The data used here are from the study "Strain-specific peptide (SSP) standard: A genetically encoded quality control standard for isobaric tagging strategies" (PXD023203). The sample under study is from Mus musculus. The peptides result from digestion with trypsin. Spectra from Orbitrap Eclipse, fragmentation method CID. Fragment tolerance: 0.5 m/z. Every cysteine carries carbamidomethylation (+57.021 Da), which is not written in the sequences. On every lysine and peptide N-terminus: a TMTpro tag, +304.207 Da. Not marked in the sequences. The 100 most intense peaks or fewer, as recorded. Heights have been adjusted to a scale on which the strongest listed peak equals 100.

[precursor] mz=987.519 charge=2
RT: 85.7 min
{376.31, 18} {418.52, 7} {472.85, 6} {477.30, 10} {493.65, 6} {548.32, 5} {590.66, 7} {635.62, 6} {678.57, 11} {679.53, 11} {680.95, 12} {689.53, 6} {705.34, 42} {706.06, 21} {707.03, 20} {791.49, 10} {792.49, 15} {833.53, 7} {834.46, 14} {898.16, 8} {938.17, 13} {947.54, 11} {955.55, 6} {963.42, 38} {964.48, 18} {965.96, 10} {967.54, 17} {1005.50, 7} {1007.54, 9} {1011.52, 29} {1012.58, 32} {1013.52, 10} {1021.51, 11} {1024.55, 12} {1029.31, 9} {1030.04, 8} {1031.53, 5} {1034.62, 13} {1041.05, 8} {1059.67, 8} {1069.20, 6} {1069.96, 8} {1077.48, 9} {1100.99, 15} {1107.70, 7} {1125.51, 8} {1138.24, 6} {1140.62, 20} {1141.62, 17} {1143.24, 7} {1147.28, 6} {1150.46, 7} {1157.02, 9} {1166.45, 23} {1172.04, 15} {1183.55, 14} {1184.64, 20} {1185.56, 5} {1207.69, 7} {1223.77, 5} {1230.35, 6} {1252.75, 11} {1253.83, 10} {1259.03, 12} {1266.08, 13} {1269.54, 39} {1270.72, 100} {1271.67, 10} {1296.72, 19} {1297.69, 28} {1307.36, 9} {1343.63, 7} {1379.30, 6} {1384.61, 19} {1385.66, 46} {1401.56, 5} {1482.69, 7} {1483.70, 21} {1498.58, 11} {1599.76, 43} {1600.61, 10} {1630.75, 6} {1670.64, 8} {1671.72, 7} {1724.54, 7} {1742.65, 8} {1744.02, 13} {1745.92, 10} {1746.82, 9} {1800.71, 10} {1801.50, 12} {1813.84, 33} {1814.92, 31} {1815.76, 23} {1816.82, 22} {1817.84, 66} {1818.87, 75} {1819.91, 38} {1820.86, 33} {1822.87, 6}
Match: ATIDEEGYIWFLGR
Estimated confidence: 99%
Molecular formula: C86[13C]7H137N19[15N]2O26; Calculated mass: 1973.0219 Da; Explained intensity: 20%; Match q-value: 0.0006; Source protein: Acyl-coenzyme A synthetase ACSM1, mitochondrial (Acsm1, Q91VA0); Protein positions: 450-463; Species: Mus musculus; Neutral mass: 1973.023 Da; Residues the ladder does not order: G7-Y8, F11-R14
Annotated peaks: [(791.49, "y(6)"), (1011.52, "y(8)"), (1140.62, "y(9)"), (1269.54, "y(10)"), (1384.61, "y(11)"), (376.31, "b(1)"), (477.30, "b(2)"), (705.34, "b(4)"), (834.46, "b(5)"), (963.42, "b(6)"), (1183.55, "b(8)"), (1296.72, "b(9)"), (1482.69, "b(10)"), (964.48, "b(6)+i"), (1141.62, "y(9)+i")]